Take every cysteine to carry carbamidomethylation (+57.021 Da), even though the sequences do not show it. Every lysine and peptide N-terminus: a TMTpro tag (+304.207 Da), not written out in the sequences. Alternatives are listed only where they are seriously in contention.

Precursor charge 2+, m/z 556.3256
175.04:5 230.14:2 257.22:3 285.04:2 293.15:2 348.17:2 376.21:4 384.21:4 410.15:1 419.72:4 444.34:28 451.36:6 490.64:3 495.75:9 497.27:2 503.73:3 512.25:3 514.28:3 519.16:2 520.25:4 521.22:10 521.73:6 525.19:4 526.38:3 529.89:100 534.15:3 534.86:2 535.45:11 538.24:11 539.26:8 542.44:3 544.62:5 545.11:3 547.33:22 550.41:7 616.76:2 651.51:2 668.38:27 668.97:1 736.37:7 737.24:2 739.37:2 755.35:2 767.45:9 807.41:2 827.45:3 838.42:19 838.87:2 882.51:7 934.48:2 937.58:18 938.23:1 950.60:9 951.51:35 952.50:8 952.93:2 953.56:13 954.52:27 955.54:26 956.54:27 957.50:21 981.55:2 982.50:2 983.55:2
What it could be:
  AYEVAVR	almost certain, 99%
Modifications: only the fixed ones; Chemical formula: C44[13C]7H83N11[15N]2O14; Calculated monoisotopic mass: 1110.6358 Da; Share of listed intensity explained: 27%; Backbone bonds with an ion: 5 of 6; Measured neutral mass: 1110.637 Da; Residues whose order the peaks leave open: Y2-E3
Labelled peaks: y1 = 175.04 | y2-NH3 = 257.22 | b1 = 376.21 | y4 = 444.34 | b2-H2O = 521.22 | prec-H2O^2 = 547.33 | b3 = 668.38 | y6 = 736.37 | y6 M+1 = 737.24 | b4 = 767.45 | b5 = 838.42 | b6 = 937.58

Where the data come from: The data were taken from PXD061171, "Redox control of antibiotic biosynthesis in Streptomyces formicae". The sample originates from Streptomyces formicae. Experimental condition: material: whole-cell biomass; medium: SFM agar; time: 5 days growth. Protease: trypsin. Spectra were recorded on Orbitrap Eclipse using CID fragmentation. Expect fragment mass errors of up to 0.5 m/z.